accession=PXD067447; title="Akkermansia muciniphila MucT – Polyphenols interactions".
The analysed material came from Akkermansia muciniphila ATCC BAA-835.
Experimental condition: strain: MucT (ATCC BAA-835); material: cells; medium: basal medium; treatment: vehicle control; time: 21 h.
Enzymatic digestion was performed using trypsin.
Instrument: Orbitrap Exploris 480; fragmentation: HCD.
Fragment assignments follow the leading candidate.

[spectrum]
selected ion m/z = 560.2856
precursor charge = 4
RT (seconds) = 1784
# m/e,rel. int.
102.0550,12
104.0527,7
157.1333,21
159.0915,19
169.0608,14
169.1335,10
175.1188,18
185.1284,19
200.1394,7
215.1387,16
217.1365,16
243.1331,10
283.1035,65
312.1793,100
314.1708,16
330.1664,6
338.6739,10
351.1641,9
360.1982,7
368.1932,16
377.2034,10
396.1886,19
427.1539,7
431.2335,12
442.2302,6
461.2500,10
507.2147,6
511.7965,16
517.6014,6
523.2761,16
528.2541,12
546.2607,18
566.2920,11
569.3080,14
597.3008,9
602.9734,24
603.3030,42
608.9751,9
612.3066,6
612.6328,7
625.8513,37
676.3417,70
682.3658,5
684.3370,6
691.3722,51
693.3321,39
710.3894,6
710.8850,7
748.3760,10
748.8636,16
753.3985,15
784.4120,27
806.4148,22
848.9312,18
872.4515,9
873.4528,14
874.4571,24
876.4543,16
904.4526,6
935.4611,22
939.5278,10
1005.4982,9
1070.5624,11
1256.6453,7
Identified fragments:
175.12	y1 +R
312.18	y2 +H
528.25	y4 +TD
753.40	y6 +PK
377.20	y6^2+
511.80	y8^2+ +RI
569.31	y9^2+ +D
625.85	y10^2+ +I
691.37	y11^2+ +M
461.25	y11^3+
784.41	y12^2+ +W
523.28	y12^3+
848.93	y13^2+ +E
566.29	y13^3+
608.98	y14^3+ +Q
682.37	y11-18^2+
904.45	y14-17^2+
169.06	b2-18
283.10	b3-18
396.19	b4-18
102.06	a1
442.23	int(PKTD)
104.05	Imm-M
159.09	Imm-W
Candidate: EGNLQEWMIDRIPKTDHR
Reliability: secure, 99%
Explained intensity: 47%
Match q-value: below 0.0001
Organism: Akkermansia muciniphila
Neutral mass: 2237.113 Da
Order taken from the database: E1-L4, R11-I12, P13-K14, T15-D16
Likely also present: ALELFDAGGAR, charge 2, m/z 560.30; its peaks: b2 185.13, b3 314.17, y4 360.20, y5 431.23, y6 546.26, y7 693.33, y8 806.41, y9 935.46